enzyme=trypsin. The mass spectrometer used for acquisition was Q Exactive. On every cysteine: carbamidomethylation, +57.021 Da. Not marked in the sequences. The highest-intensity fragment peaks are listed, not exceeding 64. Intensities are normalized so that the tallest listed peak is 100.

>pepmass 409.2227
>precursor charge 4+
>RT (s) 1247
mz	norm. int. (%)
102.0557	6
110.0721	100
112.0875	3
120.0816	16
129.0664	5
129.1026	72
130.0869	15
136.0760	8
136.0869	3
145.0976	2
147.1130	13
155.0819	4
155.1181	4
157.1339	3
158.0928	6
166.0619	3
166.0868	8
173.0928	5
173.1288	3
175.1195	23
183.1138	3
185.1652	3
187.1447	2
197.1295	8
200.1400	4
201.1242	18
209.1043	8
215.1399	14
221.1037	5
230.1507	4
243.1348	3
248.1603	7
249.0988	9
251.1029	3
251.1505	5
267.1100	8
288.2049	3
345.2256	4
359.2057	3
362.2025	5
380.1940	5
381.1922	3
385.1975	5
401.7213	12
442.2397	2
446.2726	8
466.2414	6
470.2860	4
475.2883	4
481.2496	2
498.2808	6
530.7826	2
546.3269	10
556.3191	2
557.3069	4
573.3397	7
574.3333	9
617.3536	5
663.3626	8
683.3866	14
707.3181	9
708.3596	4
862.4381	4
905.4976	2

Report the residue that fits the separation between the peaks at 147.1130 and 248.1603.
Here the gap is 101.0473, a match for threonine (T) with its residue mass of 101.0477.

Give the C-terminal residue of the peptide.
Lysine, written K.

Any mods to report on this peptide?
No, there is none to report.

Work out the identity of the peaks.
147.1130 y1, 248.1603 y2, 362.2025 y3, 475.2883 y4, 546.3269 y5, 683.3866 y6, 200.1400 b2, 466.2414 b4, 708.3596 b6, 129.1026 y1-H2O, 130.0869 y1-NH3, 230.1507 y2-H2O, 173.0928 y3-NH3^2, 183.1138 b2-NH3, 862.4381 b8-H2O, 380.1940 int. EHL, 102.0557 E immonium, 110.0721 H immonium

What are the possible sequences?
AKEHLEATAHALNTK, probability 0.99

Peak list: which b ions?
b2, b4 and b6.